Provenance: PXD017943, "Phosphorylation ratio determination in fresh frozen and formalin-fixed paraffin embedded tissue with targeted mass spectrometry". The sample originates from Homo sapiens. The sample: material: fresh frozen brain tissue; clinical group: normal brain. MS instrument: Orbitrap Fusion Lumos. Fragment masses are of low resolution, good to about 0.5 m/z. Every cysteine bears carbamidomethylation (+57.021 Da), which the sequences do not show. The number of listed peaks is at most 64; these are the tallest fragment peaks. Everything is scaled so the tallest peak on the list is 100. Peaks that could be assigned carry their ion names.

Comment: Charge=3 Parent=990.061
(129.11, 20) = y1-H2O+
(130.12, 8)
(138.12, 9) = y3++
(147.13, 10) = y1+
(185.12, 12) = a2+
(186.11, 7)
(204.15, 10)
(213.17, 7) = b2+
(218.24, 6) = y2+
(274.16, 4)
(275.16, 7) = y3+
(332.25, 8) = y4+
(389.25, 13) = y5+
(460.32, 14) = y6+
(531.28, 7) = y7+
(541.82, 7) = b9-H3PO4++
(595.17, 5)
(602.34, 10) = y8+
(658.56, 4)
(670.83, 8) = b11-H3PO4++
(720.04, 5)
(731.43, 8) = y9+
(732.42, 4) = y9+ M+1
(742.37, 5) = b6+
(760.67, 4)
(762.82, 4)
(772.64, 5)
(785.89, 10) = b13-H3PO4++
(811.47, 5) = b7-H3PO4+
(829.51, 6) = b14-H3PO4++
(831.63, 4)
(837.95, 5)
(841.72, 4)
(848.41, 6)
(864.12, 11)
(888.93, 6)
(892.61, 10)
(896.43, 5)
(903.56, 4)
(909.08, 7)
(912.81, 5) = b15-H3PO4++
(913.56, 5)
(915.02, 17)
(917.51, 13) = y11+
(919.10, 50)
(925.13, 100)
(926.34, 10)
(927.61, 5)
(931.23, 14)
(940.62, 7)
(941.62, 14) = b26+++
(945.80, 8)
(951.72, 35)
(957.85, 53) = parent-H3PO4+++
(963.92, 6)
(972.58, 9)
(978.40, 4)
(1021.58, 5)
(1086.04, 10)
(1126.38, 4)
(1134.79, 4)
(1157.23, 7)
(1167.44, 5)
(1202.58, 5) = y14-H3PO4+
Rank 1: LVEDERS[+79.9663]DREETESS[+79.9663]EGEEAAAGGGAK
Estimated probability: 0.65
Alternatives: LVEDERS[+79.9663]DREETES[+79.9663]SEGEEAAAGGGAK [0.30]
From protein: Ceramide synthase 2 (CERS2, Q96G23); Protein positions: 335-361; Species: Homo sapiens